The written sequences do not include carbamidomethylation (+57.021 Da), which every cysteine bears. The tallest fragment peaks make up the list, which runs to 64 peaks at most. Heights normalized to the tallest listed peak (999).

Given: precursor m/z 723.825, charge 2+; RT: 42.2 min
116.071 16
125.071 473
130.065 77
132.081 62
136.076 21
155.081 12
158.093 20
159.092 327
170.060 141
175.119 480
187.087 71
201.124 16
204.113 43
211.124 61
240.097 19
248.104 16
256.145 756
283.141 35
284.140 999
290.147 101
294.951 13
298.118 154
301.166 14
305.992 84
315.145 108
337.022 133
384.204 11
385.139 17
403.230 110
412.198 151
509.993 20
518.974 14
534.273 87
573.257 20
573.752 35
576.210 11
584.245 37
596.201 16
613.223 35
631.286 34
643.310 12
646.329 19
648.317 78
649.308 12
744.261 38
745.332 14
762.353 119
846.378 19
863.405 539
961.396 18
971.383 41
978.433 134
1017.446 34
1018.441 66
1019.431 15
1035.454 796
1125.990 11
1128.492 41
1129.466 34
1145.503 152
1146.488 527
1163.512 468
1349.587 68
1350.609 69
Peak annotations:
175.119: y1
290.147: y2
403.230: y3
534.273: y4
648.317: y5
762.353: y6
863.405: y7
978.433: y8
1035.454: y9
1163.512: y10
1349.587: y11
284.140: b2
412.198: b3
584.245: b5
158.093: y1-NH3
631.286: y5-NH3
745.332: y6-NH3
846.378: y7-NH3
961.396: y8-NH3
1017.446: y9-H2O
1145.503: y10-H2O
1146.488: y10-NH3
573.257: y10-H2O++
573.752: y10-NH3++
256.145: a2
384.204: a3
315.145: internal-WQ
159.092: immonium W
Peptide candidates:
  PWQGDTNNMIDR	confident
Mods: none
Formula: C60H91N19O21S
Calculated mass: 1445.6358 Da
Intensity explained: 76%
Bonds covered: 11 of 11
Protein match: CLK4-associating serine/arginine rich protein (CLASRP, Q8N2M8)
Neutral mass: 1445.635 Da

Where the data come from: Sample organism: Homo sapiens. Which fragmentation method? HCD.